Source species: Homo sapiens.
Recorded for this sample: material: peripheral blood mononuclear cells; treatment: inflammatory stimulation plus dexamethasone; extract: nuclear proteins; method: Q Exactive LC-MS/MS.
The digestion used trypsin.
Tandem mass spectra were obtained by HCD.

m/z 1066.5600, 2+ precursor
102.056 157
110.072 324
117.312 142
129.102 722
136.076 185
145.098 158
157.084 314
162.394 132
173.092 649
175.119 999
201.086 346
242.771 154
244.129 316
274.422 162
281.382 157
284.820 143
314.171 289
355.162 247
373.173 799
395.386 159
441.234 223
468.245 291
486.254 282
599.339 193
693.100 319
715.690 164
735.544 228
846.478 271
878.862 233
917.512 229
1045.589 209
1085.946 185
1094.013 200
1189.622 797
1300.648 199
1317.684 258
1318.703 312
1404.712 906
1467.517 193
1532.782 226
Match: TAAELLQSQGSQAGGSQTLKR at M+1 (prob. 90%)
Mods: none | Formula: C87H151N29O33 | Calculated mass: 2130.1029 Da | Share of listed intensity explained: 63% | Bond coverage: 12 of 20 | From protein: Septin-6 (SEPTIN6, Q14141) | Location: 401-421 | Organism: Homo sapiens | Observed mass: 2131.105 Da (M+1 peak)
Explained peaks: imm. E = 102.056, a2 = 145.098, b2 = 173.092, y1 = 175.119, internal AE = 201.086, b3 = 244.129, internal AEL = 314.171, b4-H2O = 355.162, b4 = 373.173, b5-H2O = 468.245, b5 = 486.254, b6 = 599.339, y8 = 846.478, y9 = 917.512, y10 = 1045.589, y12 = 1189.622, y13-NH3 = 1300.648, y13 = 1317.684, y14 = 1404.712, y15 = 1532.782